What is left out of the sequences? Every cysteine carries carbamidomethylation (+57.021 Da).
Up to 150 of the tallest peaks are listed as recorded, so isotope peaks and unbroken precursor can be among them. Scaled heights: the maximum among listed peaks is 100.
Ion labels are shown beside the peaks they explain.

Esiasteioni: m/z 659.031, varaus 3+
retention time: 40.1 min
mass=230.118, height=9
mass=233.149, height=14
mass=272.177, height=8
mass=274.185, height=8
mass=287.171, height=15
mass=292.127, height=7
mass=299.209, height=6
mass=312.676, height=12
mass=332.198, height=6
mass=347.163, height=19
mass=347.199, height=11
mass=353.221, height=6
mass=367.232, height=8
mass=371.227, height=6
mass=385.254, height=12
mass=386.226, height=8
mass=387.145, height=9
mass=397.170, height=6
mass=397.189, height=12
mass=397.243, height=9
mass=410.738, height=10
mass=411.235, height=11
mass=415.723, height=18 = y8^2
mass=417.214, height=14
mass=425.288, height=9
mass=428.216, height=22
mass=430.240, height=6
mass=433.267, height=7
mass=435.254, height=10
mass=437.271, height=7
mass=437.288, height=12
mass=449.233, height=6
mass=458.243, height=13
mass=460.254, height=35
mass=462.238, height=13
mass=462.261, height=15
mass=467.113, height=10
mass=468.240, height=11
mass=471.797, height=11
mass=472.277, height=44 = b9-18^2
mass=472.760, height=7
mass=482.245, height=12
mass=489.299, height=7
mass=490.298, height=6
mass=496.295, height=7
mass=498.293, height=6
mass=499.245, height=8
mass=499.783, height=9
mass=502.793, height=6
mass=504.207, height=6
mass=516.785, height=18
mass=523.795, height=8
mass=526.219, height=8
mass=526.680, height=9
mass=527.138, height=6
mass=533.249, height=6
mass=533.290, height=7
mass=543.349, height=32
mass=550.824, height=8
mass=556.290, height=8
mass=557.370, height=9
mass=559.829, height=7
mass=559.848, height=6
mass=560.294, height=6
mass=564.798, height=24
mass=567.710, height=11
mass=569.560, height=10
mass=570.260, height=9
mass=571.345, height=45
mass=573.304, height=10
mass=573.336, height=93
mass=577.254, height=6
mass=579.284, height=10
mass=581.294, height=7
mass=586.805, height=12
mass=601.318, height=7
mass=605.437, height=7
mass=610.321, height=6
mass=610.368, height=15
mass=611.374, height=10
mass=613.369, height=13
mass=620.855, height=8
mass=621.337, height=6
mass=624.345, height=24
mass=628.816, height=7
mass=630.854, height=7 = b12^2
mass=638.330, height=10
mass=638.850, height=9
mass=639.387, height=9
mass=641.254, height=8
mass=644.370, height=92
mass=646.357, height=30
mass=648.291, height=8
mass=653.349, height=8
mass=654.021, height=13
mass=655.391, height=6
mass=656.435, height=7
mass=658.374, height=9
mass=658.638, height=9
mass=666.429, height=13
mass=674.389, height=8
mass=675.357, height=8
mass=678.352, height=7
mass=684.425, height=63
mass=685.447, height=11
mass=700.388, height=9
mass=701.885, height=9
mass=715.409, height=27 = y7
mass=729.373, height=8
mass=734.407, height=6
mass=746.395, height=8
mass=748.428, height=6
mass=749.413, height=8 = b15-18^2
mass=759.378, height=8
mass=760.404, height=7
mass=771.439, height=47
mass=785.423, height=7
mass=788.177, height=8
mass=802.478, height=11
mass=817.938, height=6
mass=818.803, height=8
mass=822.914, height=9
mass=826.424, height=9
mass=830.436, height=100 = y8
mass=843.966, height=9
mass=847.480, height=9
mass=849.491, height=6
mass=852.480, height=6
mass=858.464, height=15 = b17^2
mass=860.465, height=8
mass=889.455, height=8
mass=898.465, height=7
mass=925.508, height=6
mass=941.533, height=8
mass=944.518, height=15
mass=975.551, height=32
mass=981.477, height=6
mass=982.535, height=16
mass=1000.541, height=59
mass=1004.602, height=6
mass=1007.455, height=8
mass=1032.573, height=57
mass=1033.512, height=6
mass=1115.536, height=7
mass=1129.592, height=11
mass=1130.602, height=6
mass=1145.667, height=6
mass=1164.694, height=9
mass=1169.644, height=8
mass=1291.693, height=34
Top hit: IVVIDHGQVIADGTPEAIK
Match confidence: 0.60
Measured neutral mass: 1974.071 Da

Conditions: Organism: Caulobacter vibrioides NA1000. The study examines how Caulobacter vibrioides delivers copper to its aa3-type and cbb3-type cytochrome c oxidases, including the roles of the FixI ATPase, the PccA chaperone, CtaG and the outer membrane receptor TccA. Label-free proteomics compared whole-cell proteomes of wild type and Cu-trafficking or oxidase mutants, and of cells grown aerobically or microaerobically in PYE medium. Sample details: strain: NA1000; material: whole cells. enzyme=trypsin. The experiment used timsTOF Pro as its mass spectrometer.